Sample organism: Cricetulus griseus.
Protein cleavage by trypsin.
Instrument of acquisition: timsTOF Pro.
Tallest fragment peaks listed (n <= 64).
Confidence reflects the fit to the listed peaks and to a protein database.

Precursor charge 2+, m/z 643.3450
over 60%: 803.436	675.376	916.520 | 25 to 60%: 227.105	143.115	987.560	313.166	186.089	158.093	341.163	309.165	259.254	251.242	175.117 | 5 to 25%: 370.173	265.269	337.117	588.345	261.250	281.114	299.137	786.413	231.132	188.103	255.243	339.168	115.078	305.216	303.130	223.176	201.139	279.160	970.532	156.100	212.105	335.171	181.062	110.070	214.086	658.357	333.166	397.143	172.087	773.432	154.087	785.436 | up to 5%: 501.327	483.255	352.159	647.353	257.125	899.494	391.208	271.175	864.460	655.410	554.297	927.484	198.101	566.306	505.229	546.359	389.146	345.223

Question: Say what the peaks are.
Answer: y1 +R (175.117) | y3 +GL (345.223) | y6 +SGV (588.345) | y7 +S (675.376) | y8 +Q (803.436) | y9 +L (916.520) | y10 +A (987.560) | b3 +[Acetyl]-AGQ (299.137) | b4 +A (370.173) | b5 +L (483.255) | y1-NH3 (158.093) | y2-NH3 (271.175) | y7-NH3 (658.357) | y8-H2O (785.436) | y8-NH3 (786.413) | y9-NH3 (899.494) | y10-NH3 (970.532) | b4-H2O (352.159) | int GQ (186.089) | int GQA (257.125) | int QSS (303.130)

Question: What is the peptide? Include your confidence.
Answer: [Acetyl]-AGQALQSSGVGLR
Assignment confidence: firm